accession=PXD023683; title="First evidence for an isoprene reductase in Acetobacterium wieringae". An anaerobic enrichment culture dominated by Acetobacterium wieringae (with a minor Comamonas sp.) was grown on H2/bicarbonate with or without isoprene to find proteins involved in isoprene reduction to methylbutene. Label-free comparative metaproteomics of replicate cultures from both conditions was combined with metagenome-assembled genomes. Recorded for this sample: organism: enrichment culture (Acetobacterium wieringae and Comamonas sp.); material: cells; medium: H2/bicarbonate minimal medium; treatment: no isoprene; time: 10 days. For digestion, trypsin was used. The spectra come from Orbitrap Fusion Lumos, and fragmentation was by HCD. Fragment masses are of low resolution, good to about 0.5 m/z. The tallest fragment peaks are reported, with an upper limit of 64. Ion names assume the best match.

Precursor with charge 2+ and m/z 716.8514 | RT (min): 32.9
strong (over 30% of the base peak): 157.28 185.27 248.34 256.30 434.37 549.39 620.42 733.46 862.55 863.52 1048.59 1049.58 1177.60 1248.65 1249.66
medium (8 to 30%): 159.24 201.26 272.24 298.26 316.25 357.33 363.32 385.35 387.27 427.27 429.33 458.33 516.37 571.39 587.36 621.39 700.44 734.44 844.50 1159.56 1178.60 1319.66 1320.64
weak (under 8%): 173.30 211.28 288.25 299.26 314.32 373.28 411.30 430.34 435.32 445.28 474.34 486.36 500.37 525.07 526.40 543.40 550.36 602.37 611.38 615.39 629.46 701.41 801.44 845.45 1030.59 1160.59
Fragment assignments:
ion	m/z
y2+	248.34
y3+	363.32
y4+	434.37
y5+	549.39
y6+	620.42
y7+	733.46
y8+	862.55
y9+	1048.59
y9++	525.07
y10+	1177.60
y11+	1248.65
y12+	1319.66
b2+	185.27
b3+	256.30
b4+	385.35
b5+	571.39
b6+	700.44
y6-H2O+	602.37
y8-H2O+	844.50
y9-H2O+	1030.59
y10-H2O+	1159.56
a2+	157.28
a4+	357.33
a5+	543.40
immonium W	159.24
y4+ isotope	435.32
y5+ isotope	550.36
y6+ isotope	621.39
b6+ isotope	701.41
y7+ isotope	734.44
y8+ isotope	863.52
y9+ isotope	1049.58
y10+ isotope	1178.60
y11+ isotope	1249.66
y12+ isotope	1320.64
Peptide: IAAEWEIADADTK
Est. probability: 99%
PTMs: none
Explained intensity: 81%
Bond coverage: 11 of 12
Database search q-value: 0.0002
Precursor neutral mass: 1431.688 Da
Stretches of unproven order: T12-K13